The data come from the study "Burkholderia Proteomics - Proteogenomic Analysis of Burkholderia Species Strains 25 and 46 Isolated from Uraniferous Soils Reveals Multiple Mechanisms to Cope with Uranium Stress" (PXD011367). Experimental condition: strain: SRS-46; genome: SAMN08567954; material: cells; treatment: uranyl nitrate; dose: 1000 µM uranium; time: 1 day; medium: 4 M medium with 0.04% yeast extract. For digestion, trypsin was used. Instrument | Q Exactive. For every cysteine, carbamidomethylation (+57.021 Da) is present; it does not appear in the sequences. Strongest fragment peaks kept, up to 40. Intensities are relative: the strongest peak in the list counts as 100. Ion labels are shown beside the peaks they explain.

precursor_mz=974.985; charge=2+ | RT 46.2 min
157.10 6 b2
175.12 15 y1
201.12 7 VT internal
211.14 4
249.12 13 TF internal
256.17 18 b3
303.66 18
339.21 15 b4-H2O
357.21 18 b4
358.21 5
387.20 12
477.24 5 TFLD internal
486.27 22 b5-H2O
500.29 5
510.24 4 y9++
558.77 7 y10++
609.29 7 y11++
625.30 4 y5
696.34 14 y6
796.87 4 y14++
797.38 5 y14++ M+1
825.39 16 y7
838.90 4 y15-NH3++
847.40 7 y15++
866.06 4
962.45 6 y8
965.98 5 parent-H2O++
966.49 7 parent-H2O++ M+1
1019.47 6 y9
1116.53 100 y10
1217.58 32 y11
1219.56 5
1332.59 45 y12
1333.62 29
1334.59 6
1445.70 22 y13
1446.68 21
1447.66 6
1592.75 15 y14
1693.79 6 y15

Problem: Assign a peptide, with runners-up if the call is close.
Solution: GVVTFLDTPGHEAFTAMR 0.99

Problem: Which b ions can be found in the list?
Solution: b2, b3 and b4.

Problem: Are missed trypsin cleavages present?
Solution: There are none.

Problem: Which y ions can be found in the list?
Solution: y1, y5, y6, y7, y8, y9, y10, y11, y12, y13, y14 and y15.